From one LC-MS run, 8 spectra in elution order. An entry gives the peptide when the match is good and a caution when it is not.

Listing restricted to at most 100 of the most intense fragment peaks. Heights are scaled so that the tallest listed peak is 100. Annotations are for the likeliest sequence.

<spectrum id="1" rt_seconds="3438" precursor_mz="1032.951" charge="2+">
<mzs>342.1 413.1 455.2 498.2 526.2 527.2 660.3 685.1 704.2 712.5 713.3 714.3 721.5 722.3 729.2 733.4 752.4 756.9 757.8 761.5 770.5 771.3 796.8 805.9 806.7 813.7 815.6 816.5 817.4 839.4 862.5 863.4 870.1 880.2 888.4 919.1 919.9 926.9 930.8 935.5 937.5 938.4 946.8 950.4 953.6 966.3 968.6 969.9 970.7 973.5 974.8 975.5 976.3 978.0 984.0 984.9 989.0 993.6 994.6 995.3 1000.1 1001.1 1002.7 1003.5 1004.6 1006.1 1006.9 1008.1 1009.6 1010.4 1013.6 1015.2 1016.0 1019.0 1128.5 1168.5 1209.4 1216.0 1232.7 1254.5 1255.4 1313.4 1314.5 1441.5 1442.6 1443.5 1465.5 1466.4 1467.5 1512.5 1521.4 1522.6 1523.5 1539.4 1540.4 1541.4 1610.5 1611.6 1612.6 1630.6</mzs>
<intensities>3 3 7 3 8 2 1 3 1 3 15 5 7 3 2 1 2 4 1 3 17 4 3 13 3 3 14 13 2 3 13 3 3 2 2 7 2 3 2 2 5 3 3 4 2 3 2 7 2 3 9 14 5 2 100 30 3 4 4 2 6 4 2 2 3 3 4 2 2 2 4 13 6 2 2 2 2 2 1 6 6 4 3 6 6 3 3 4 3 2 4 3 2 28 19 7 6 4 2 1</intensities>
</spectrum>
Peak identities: 713.3 [y7]; 1313.4 [y12]; 1442.6 [y13 +E]; 1539.4 [y14 +P]; 770.5 [y14^2+]; 1610.5 [y15 +A]; 805.9 [y15^2+]; 862.5 [y16^2+ +L]; 975.5 [y18^2+ +II]; 342.1 [b3 +DII]; 455.2 [b4 +L]; 526.2 [b5 +A]; 1441.5 [y14-98]; 1521.4 [y14-18]; 1512.5 [y15-98]; 1254.5 [b12-98]; 498.2 [a5]; 984.0 [prec-98^2+]; 527.2 [b5 isotope]; 714.3 [y7 isotope]; 1255.4 [b12-98 isotope]; 1314.5 [y12 isotope]; 1443.5 [y13 isotope]; 1540.4 [y14 isotope]; 1611.6 [y15 isotope]
Call: DIILAPESC(cam)EGS(ph)PSSAHSK [moderate, 80%] / DIILAPESC(cam)EGSPSSAHS(ph)K [very low, 5%] / DIILAPESC(cam)EGSPSS(ph)AHSK [very low, 5%]
The doubt is over which residue is modified.

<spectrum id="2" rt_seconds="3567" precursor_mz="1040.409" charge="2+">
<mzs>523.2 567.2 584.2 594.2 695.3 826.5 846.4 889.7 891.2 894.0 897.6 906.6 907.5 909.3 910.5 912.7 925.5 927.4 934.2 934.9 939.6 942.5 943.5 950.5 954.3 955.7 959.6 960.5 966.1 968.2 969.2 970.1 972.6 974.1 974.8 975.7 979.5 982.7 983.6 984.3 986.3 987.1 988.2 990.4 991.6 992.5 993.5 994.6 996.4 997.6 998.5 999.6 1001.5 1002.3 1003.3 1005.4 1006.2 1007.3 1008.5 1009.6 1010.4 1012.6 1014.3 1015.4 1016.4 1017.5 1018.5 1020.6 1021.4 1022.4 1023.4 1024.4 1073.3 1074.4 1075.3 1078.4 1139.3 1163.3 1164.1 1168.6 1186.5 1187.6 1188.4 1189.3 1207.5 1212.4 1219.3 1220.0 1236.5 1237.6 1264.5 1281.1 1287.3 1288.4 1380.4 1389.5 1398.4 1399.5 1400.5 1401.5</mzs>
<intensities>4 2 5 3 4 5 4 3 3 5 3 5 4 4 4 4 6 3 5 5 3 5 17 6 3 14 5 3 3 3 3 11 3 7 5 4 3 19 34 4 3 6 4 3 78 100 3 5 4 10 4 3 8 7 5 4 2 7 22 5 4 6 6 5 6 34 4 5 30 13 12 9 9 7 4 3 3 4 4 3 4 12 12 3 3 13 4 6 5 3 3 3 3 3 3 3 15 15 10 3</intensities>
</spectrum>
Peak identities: 523.2 [y4]; 594.2 [y5 +A]; 695.3 [y6 +T]; 826.5 [y7 +M]; 986.3 [y8 +C(cam)]; 1073.3 [y9 +S]; 1186.5 [y10 +L]; 1398.4 [y12 +PD]; 955.7 [y16^2+]; 1007.3 [b9]; 1168.6 [y10-18]; 584.2 [b6-98]; 990.4 [b9-17]; 996.4 [b10-98]; 1236.5 [b11-18]; 991.6 [prec-98^2+]; 1074.4 [y9 isotope]; 1399.5 [y12 isotope]
Call: GISQS(ph)EPDLSC(cam)MTANM(ox)DK [moderate, 70%] / GIS(ph)QSEPDLSC(cam)MTANM(ox)DK [very low, 30%]
The doubt is over which residue is modified.
Taxon: Mus musculus

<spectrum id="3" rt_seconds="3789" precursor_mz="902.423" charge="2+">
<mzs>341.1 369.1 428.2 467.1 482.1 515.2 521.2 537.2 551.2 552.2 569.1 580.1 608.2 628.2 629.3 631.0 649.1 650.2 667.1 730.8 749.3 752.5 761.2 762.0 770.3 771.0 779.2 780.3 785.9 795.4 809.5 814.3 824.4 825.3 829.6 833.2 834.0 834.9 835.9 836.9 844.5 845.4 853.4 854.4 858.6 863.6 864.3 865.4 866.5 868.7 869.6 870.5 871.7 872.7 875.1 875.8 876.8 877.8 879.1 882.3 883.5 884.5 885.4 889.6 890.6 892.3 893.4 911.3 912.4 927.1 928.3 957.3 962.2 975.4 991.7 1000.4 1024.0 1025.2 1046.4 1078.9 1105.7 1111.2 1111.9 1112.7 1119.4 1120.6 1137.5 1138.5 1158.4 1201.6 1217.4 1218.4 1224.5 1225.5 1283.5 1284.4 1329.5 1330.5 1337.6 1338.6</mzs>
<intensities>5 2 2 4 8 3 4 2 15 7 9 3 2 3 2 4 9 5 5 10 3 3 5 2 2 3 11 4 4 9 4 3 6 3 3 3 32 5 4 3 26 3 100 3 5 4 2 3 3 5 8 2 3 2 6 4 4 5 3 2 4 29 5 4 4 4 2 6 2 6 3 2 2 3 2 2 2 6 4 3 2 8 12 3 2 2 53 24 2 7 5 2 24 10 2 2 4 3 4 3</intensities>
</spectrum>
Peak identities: 341.1 [y3 +PPK]; 428.2 [y4 +S]; 515.2 [y5 +S]; 628.2 [y6 +L]; 824.4 [y8 +PV]; 911.3 [y9 +S]; 1137.5 [y11 +PE]; 1224.5 [y12 +S]; 1337.6 [y13 +L]; 467.1 [b4]; 580.1 [b5 +L]; 667.1 [b6 +S]; 369.1 [b4-98]; 482.1 [b5-98]; 569.1 [b6-98]; 649.1 [b6-18]; 795.4 [b8-98]; 882.3 [b9-98]; 962.2 [b9-18]; 1158.4 [b11-18]; 853.4 [prec-98^2+]; 825.3 [y8 isotope]; 912.4 [y9 isotope]; 1138.5 [y11 isotope]; 1225.5 [y12 isotope]; 1338.6 [y13 isotope]
Call: S(ph)PSDLSPESPVLSSPPK [moderate, 80%] / SPS(ph)DLSPESPVLSSPPK [very low, 15%]
The doubt is over which residue is modified.

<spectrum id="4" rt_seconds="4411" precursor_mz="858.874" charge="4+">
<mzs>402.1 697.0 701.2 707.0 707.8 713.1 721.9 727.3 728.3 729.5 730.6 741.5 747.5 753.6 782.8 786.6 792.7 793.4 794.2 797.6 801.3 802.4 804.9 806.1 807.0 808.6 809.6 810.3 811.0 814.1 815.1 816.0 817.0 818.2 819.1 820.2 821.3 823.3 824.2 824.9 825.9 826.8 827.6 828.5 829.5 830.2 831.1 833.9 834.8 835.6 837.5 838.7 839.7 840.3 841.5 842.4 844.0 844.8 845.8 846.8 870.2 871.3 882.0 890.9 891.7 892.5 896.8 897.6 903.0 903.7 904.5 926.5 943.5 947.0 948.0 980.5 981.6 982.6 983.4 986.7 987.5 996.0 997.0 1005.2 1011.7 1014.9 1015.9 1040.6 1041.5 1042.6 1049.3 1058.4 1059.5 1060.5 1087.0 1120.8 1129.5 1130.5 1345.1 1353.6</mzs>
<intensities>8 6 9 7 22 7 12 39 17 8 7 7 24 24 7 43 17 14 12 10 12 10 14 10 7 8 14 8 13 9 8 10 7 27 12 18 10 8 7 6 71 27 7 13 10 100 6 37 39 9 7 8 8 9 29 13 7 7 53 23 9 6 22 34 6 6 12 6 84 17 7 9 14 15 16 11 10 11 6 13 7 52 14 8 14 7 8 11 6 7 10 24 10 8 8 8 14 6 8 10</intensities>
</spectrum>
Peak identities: 402.1 [y3 +LNR]; 727.3 [y6 +PEV]; 828.5 [y7 +T]; 943.5 [y8 +D]; 1058.4 [y9 +D]; 804.9 [b14^2+]; 890.9 [b16^2+ +TA]; 996.0 [b18^2+ +PL]; 926.5 [y8-17]; 947.0 [b18-98^2+]; 834.8 [prec-98^4+]; 728.3 [y6 isotope]; 1059.5 [y9 isotope]
Call: LDGETAS(ph)DSES(ph)RAETAPLPTSVDDTPEVLNR [very low, 20%] / LDGETAS(ph)DS(ph)ESRAETAPLPTSVDDTPEVLNR [very low, 15%] / LDGET(ph)ASDSES(ph)RAETAPLPTSVDDTPEVLNR [very low, 15%] / LDGET(ph)ASDS(ph)ESRAETAPLPTSVDDTPEVLNR [very low, 10%] / something else [low, 40%]
The doubt is over which residue is modified.

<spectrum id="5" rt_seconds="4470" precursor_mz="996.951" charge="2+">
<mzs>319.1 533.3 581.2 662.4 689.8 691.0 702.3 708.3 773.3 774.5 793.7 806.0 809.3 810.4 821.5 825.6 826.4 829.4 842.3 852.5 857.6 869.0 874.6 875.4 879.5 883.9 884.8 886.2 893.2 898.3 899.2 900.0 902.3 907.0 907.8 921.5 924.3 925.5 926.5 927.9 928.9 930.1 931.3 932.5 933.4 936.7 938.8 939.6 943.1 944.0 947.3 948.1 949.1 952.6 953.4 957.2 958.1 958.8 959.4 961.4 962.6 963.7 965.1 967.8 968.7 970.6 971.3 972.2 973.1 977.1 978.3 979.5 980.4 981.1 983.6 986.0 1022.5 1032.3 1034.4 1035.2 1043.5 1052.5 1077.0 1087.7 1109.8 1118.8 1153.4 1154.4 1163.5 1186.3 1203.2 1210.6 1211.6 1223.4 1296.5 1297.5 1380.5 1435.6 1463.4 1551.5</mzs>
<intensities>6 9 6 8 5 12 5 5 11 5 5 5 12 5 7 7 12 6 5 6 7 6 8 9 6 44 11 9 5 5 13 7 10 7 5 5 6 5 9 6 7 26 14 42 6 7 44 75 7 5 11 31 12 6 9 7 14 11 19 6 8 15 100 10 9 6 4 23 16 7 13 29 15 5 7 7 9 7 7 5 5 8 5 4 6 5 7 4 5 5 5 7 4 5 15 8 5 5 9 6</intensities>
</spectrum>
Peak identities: 319.1 [y3 +TAK]; 533.3 [y5 +TL]; 662.4 [y6 +E]; 809.3 [y7 +F]; 938.8 [y8 +E]; 1052.5 [y9 +N]; 1296.5 [y11 +PM(ox)]; 1463.4 [y12 +S(ph)]; 883.9 [y15^2+ +SES]; 1034.4 [y9-18]; 957.2 [b9-98]; 948.1 [prec-98^2+]; 810.4 [y7 isotope]; 1035.2 [y9-18 isotope]; 1297.5 [y11 isotope]
Call: LISESS(ph)PM(ox)NEFETLTAK [moderate, 65%] / LISES(ph)SPM(ox)NEFETLTAK [very low, 20%] / LIS(ph)ESSPM(ox)NEFETLTAK [very low, 10%]
The doubt is over which residue is modified.
Taxon: Mus musculus

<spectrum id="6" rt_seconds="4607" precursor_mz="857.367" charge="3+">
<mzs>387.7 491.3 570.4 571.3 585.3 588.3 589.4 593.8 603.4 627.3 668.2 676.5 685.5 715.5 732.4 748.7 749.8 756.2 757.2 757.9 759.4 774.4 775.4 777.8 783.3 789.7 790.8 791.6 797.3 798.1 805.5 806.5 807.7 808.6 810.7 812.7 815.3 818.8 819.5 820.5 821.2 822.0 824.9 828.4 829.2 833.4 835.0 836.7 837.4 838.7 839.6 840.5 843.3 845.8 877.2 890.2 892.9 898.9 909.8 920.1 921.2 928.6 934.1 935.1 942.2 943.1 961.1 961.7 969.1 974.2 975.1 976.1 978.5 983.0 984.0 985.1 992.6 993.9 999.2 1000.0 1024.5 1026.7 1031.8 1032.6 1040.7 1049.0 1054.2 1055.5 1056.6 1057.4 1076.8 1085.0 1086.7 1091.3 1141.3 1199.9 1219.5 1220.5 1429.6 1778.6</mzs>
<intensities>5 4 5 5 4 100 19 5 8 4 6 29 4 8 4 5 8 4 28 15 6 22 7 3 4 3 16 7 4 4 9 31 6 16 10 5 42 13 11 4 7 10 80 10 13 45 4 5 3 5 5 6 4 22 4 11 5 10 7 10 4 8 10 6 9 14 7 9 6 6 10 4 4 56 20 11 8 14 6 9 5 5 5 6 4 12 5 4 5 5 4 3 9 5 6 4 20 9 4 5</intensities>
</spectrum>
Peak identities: 491.3 [y4]; 588.3 [y5 +P]; 774.4 [y6 +W]; 387.7 [y6^2+]; 676.5 [y11^2+]; 798.1 [y13^2+ +DQ]; 920.1 [y15^2+ +ED]; 1049.0 [y17^2+ +EE]; 603.4 [b6]; 732.4 [b7 +E]; 1219.5 [b11]; 1429.6 [b13 +PL]; 898.9 [b16^2+ +S(ph)LS]; 570.4 [y5-18]; 1000.0 [y17-98^2+]; 585.3 [b6-18]; 749.8 [b14-98^2+]; 943.1 [b17-98^2+]; 983.0 [b17-18^2+]; 833.4 [a8]; 806.5 [b15-98^2+ or y14-98^2+]; 824.9 [prec-98^3+]; 589.4 [y5 isotope]; 775.4 [y6 isotope]; 1220.5 [b11 isotope]
Call: ATETAEEEDDQPLS(ph)LSWPTNTR [high, 90%] / ATETAEEEDDQPLSLS(ph)WPTNTR [very low, 10%]
The doubt is over which residue is modified.
Calculated mass: 2569.0857 Da | Share of listed intensity explained: 47% | Cleavages seen: 9 of 21 | Taxon: Mus musculus

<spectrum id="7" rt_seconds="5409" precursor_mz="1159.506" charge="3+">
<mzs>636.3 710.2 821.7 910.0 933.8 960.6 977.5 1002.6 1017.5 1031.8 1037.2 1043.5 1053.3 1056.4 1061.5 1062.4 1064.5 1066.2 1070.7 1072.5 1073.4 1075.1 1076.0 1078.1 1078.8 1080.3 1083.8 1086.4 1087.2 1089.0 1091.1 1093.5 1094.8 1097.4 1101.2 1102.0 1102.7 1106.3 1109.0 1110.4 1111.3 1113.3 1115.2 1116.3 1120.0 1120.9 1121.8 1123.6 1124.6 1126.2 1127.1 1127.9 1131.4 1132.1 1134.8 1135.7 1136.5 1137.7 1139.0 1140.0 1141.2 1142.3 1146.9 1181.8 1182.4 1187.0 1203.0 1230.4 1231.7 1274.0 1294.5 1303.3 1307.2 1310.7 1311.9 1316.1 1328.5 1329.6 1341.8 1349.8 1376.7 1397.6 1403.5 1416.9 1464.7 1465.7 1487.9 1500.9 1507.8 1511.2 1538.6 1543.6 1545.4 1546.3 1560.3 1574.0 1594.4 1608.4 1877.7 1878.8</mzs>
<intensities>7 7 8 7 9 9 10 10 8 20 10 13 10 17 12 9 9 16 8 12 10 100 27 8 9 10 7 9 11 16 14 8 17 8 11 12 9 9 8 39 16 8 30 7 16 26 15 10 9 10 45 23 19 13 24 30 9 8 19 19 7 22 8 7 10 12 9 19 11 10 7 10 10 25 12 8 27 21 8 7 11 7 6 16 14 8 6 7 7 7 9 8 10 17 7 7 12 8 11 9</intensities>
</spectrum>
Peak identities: 1072.5 [y10]; 910.0 [y17^2+]; 1031.8 [y19^2+ +NE]; 1075.1 [y20^2+ +S]; 1131.4 [y21^2+ +I]; 1182.4 [y22^2+ +T]; 1328.5 [b12]; 1203.0 [b22^2+]; 1097.4 [b10-17]; 1310.7 [b12-18]; 1594.4 [b30-18^2+]; 1538.6 [y28^2+ or y29-98^2+]; 1127.1 [prec-98^3+]; 1073.4 [y10 isotope]
Call: SQSVS(ph)PTSFLTISNEGSEESPC(cam)SADDLLADPR [low, 55%] / S(ph)QSVSPTSFLTISNEGSEESPC(cam)SADDLLADPR [very low, 15%] / SQS(ph)VSPTSFLTISNEGSEESPC(cam)SADDLLADPR [very low, 10%] / something else [very low, 20%]
The doubt is over which residue is modified.

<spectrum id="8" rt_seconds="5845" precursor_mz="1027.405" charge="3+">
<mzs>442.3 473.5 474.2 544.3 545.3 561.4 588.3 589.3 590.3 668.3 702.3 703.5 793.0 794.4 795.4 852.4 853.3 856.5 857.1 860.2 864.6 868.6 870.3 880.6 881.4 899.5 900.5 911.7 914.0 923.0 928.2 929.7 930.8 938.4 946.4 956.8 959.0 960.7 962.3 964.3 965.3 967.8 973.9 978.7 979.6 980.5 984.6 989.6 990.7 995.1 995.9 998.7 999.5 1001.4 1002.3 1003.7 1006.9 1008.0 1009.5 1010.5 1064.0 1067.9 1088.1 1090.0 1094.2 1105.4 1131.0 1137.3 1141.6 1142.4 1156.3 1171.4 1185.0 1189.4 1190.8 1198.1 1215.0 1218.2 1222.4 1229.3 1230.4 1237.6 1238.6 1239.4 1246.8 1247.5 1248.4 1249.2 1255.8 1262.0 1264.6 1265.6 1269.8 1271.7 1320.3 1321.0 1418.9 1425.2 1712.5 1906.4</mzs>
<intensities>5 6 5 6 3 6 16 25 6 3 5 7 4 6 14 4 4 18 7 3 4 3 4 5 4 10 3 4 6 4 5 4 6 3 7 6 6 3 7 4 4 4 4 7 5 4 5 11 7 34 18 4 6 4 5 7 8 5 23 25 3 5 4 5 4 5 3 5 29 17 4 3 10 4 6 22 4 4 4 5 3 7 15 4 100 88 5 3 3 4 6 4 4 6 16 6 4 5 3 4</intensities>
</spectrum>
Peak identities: 588.3 [y5]; 702.3 [y6 +N]; 946.4 [y8 +PF]; 794.4 [y13^2+]; 1320.3 [y22^2+]; 442.3 [b4]; 589.3 [b5 +F]; 870.3 [b8 +PPS]; 1010.5 [b17^2+]; 999.5 [y17-98^2+]; 1198.1 [y20^2+ or b21-98^2+]; 1246.8 [y21^2+ or b22-98^2+]; 995.1 [prec-98^3+]; 590.3 [b5 isotope]
Call: AWALFPPSDDYDDT(ph)DDDDPFNPQESK [low, 55%] / AWALFPPSDDY(ph)DDTDDDDPFNPQESK [very low, 30%] / something else [very low, 15%]
The doubt is over which residue is modified.
Taxon: Mus musculus

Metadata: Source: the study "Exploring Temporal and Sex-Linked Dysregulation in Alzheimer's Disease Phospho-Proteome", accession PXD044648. In terms of species, the sample is from Mus musculus. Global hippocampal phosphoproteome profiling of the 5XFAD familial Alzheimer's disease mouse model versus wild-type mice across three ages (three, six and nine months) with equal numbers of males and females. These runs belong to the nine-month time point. Hippocampus lysed in 2% SDS with protease/phosphatase inhibitors, FASP digestion with LysC/trypsin, C18 desalting, TiO2 phosphopeptide enrichment; 300 ng injected, randomized; NanoAcquity UPLC with Orbitrap Elite LC-MS/MS. Sample conditions: material: hippocampus; time: 9 months of age; extract: TiO2-enriched phosphopeptides. enzyme=trypsin. Spectra were acquired by CID fragmentation; the instrument was LTQ Orbitrap Elite. Fragment tolerance: 0.5 m/z.